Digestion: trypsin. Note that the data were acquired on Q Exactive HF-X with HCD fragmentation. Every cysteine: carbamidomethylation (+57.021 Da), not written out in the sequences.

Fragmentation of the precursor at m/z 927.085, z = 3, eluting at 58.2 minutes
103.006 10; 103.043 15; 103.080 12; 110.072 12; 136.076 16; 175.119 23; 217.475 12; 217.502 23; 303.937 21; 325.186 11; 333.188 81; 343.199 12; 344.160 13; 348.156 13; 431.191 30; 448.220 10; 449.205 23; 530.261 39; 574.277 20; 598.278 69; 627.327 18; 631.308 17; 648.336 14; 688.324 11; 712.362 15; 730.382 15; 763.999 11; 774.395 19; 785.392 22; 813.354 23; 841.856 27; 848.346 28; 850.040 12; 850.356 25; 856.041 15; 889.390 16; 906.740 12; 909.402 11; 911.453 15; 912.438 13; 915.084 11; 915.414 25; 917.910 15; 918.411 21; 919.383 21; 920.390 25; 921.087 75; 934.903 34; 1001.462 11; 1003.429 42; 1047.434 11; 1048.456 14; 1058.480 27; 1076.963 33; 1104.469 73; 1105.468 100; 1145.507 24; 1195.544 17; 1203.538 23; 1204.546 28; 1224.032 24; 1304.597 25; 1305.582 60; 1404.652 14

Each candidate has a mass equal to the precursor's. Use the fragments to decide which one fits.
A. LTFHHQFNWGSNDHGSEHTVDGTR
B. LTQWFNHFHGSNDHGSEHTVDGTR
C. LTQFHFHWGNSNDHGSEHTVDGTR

C

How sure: 99%
Interpreted peaks: [(110.072, "imm(H)"), (175.119, "y1"), (325.186, "b3-H2O"), (333.188, "y3"), (343.199, "b3"), (431.191, "y4-NH3"), (448.220, "y4"), (449.205, "y8-NH3 2+"), (530.261, "y5-NH3"), (598.278, "y11 2+"), (627.327, "b5"), (631.308, "y6-NH3"), (648.336, "y6"), (774.395, "b6"), (785.392, "y7"), (813.354, "y15 2+"), (841.856, "y16 2+"), (889.390, "y23 3+"), (911.453, "b7"), (921.087, "parent-H2O 3+"), (934.903, "y17 2+"), (1001.462, "y9"), (1003.429, "y18 2+"), (1058.480, "y10"), (1076.963, "y19 2+"), (1145.507, "y20 2+"), (1195.544, "y11"), (1224.032, "b21 2+")]
Likely also present: SPYTVTVGQACNPAACR [z=2] - b3 348.156, y5 574.277, y6 688.324, y7 848.346, y8 919.383, y10 1104.469, y11 1203.538